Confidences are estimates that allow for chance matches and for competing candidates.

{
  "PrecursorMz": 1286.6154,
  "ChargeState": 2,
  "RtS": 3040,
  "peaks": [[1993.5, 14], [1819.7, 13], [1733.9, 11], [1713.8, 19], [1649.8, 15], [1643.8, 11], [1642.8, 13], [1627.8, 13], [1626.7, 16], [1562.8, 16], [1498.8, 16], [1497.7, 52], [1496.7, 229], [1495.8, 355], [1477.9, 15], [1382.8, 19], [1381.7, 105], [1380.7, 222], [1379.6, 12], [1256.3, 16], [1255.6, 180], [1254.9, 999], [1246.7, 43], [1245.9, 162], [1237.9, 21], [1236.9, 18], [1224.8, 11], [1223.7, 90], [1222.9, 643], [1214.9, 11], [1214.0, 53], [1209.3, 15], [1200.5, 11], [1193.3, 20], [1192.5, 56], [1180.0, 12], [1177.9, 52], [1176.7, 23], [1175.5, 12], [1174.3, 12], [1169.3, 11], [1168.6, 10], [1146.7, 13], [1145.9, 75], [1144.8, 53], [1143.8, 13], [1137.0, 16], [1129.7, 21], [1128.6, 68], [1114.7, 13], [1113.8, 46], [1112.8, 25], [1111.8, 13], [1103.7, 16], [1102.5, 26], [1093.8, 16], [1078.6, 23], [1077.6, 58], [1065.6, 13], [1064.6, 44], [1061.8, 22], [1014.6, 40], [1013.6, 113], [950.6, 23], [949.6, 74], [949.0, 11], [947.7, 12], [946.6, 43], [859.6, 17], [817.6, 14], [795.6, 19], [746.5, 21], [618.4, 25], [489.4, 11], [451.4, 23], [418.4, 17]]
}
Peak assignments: 451.4 (y1) | 1077.6 (y6) | 1192.5 (y7) | 618.4 (b3) | 746.5 (b4) | 946.6 (b6) | 1102.5 (b7) | 1380.7 (b9) | 1495.8 (b10) | 1061.8 (b15++) | 947.7 (b6 isotope) | 1078.6 (y6 isotope) | 1103.7 (b7 isotope) | 1193.3 (y7 isotope) | 1381.7 (b9 isotope) | 1496.7 (b10 isotope)
Putative peptide: [iTRAQ8plex]-LAEQAERYDDM[Oxidation]ATC[Carbamidomethyl]M[Oxidation]K[iTRAQ8plex]
Chance of being right: 99%
Other possibilities: -
Monoisotopic mass: 2571.2229 Da
Bonds covered: 7 of 15
Source protein: 14-3-3 protein theta (Ywhaq, P68255)
Measured neutral mass: 2571.216 Da

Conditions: Taxon: Rattus rattus. Sample details: material: INS-1E insulinoma cells; strain: INS-1E. The digesting enzyme was trypsin. MS/MS on LTQ Orbitrap Velos, fragmentation by CID. Expect fragment mass errors of up to 0.5 m/z.